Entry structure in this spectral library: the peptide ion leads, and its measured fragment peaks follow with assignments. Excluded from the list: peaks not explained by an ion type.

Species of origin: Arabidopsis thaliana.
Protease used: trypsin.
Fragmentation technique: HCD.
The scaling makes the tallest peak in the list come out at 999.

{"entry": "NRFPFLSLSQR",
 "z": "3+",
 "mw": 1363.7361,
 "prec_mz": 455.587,
 "moz": [120.081, 158.092, 173.128, 175.119, 201.123, 216.097, 254.125, 271.151, 286.152, 303.175, 373.185, 390.212, 401.192, 418.220, 503.295, 515.276, 572.317, 590.326, 634.346, 662.341, 685.402, 703.408, 747.431, 775.421, 844.448],
 "i": [226, 57, 287, 233, 89, 109, 231, 384, 61, 58, 141, 564, 65, 829, 283, 61, 66, 999, 775, 683, 76, 256, 119, 111, 90],
 "assignment": ["Imm-F", "y1-NH3", "internal-LS-CO", "y1", "internal-LS", "internal-SQ", "b2-NH3", "b2", "y2-NH3", "y2", "y3-NH3", "y3", "b3-NH3", "b3", "y4", "b4", "y5-H2O", "y5", "a5", "b5", "y6-H2O", "y6", "a6", "b6", "b7-H2O"]}
Reliability: very strong, 99%